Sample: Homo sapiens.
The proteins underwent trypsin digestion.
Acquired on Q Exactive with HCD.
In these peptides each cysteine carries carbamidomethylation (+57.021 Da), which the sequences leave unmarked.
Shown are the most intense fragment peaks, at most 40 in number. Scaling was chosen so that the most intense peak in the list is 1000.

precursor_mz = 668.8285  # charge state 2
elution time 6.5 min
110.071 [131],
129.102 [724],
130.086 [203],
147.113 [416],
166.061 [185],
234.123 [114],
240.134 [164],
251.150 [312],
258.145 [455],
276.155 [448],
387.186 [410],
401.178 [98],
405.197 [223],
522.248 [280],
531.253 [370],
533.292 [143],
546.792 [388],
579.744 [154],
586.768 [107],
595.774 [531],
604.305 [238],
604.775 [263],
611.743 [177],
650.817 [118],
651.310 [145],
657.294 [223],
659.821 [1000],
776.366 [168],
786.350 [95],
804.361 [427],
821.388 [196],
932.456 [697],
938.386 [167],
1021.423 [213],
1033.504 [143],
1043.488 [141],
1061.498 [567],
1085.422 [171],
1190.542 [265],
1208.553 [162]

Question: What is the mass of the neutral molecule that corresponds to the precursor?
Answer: 1335.642 Da = 2 × (m/z − 1.00728).

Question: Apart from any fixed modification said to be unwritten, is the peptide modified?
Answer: None.

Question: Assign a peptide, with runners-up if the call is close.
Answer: EDRQQFKEEK 99%

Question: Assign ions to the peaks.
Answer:
precursor-H2O++	659.821
y1-H2O	129.102
b7	932.456
b8	1061.498
b9++	595.774
y2-H2O	258.145
y2	276.155
b6	804.361
y1	147.113
y3-H2O	387.186
y8++	546.792
b8++	531.253
b8-H2O++	522.248
b9	1190.542
y9++	604.305
y3	405.197
b5	657.294
y1-NH3	130.086
a6	776.366
y4	533.292
a8	1033.504
b8-H2O	1043.488
b9-H2O++	586.768
b3	401.178
b6-H2O	786.350

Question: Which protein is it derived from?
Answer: Integrin alpha-7 (ITGA7, Q13683), residues 1130 to 1139.